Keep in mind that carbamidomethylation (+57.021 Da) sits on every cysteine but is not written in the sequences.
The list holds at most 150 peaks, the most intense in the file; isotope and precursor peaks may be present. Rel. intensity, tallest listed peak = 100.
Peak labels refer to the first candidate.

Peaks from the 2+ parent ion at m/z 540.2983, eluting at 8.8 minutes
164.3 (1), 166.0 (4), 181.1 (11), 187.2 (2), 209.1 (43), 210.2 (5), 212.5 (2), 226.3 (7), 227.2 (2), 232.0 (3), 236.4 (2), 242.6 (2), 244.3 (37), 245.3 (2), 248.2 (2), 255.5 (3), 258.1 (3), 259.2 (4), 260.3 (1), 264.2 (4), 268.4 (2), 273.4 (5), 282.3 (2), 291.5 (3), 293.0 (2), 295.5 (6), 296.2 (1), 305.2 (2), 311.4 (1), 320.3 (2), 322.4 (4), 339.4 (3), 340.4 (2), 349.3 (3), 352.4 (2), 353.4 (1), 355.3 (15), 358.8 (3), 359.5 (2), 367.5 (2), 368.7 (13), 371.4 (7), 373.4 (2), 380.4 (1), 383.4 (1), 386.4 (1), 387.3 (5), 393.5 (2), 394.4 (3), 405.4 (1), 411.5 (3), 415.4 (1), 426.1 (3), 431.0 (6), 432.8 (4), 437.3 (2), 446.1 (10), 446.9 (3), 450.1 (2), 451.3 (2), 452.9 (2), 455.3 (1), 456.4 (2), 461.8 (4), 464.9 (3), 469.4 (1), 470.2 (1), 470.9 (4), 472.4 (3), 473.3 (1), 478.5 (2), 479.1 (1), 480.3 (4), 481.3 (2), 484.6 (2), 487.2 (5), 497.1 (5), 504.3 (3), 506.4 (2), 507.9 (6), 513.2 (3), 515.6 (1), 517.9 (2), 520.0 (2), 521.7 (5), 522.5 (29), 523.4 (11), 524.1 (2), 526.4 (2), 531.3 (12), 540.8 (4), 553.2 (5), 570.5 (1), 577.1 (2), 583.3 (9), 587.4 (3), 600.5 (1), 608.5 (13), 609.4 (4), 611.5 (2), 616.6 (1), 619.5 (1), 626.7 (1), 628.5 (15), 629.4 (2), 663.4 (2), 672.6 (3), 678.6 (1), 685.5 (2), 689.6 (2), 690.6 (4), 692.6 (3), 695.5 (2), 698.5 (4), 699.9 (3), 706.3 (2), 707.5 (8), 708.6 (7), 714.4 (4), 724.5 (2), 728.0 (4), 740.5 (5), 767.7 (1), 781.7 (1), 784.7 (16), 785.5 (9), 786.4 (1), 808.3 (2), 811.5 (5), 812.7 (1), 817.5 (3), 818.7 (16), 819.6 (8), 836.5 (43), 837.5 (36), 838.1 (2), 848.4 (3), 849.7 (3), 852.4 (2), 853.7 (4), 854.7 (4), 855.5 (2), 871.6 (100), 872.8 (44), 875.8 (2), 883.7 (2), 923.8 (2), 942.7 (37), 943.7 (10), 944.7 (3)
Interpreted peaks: 244.3 = y2 +PK | 373.4 = y3 +E | 472.4 = y4 +V | 784.7 = y7 +ALQ | 871.6 = y8 +S | 942.7 = y9 +A | 209.1 = b2 +HA | 608.5 = b6 | 707.5 = b7 +V | 836.5 = b8 +E | 226.3 = y2-H2O | 355.3 = y3-H2O | 695.5 = y6-H2O | 349.3 = b4-H2O | 818.7 = b8-H2O | 181.1 = a2 | 531.3 = precursor-H2O(2+) | 473.3 = y4 iso1 | 609.4 = b6 iso1 | 785.5 = y7 iso1 | 872.8 = y8 iso1 | 943.7 = y9 iso1
Sequence: HASALQVEPK
Assignment confidence: high
Other candidates: none in contention
Chemical formula: C47H78N14O15
Share of listed intensity explained: 50%
Backbone bonds with an ion: 6 of 9

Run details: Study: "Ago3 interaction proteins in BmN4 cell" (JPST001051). Organism of origin: Bombyx mori. Conditions of this sample: strain: BmN4; material: cell lysate; extract: anti-Ago3 immunoprecipitate. enzyme=trypsin. Instrument: LTQ Orbitrap Velos (fragmentation by CID). Fragment tolerance: 0.5 m/z.